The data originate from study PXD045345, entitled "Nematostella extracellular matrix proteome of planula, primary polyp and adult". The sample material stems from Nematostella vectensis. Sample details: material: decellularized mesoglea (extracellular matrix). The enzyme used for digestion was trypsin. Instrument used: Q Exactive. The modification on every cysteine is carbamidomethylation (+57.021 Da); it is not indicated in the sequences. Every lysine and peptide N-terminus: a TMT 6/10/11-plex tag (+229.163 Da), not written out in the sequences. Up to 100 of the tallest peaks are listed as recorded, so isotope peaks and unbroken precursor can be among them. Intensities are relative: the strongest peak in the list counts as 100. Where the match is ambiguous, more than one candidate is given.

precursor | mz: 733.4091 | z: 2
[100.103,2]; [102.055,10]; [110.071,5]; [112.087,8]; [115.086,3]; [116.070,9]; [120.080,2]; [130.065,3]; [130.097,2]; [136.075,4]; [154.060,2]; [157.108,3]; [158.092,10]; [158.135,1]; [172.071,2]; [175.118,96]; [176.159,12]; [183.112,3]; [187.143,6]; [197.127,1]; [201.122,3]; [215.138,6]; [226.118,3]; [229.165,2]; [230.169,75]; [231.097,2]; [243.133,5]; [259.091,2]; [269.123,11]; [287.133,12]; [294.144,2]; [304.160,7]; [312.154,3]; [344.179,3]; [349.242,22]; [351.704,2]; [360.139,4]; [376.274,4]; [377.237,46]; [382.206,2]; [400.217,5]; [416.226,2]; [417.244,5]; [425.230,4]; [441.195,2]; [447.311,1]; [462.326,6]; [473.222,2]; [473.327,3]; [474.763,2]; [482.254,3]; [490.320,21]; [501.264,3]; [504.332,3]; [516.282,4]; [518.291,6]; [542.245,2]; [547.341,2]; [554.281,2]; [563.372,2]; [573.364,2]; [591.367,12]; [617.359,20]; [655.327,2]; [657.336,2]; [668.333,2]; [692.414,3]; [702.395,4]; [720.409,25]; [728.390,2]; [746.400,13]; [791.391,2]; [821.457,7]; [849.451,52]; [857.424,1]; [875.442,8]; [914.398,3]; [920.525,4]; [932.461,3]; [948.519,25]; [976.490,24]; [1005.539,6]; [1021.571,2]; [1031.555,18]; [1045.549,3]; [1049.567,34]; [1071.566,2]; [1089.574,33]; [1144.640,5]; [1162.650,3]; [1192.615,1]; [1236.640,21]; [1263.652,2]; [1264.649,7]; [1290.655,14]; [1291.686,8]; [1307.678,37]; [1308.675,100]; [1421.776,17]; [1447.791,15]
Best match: FLTEEVTIER (99%)
Monoisotopic mass: 1464.8027 Da
Explained intensity: 67%
Peak identities:
175.118  y1
304.160  y2
417.244  y3
518.291  y4
617.359  y5
746.400  y6
875.442  y7
976.490  y8
1089.574  y9
377.237  b1
490.320  b2
591.367  b3
720.409  b4
849.451  b5
948.519  b6
1049.567  b7
1162.650  b8
1291.686  b9
157.108  y1-H2O
158.092  y1-NH3
287.133  y2-NH3
400.217  y3-NH3
501.264  y4-NH3
728.390  y6-H2O
857.424  y7-H2O
1071.566  y9-H2O
702.395  b4-H2O
1031.555  b7-H2O
1144.640  b8-H2O
349.242  a1
462.326  a2
563.372  a3
692.414  a4
821.457  a5
920.525  a6
1021.571  a7
183.112  int VT-H2O
187.143  int LT-CO
197.127  int LT-H2O
201.122  int VT
215.138  int LT
231.097  int TE
243.133  int IE
259.091  int EE
344.179  int LTE
360.139  int TEE
473.222  int LTEE
102.055  imm. E
112.087  imm. R-NH3
120.080  imm. F
230.169  whole tag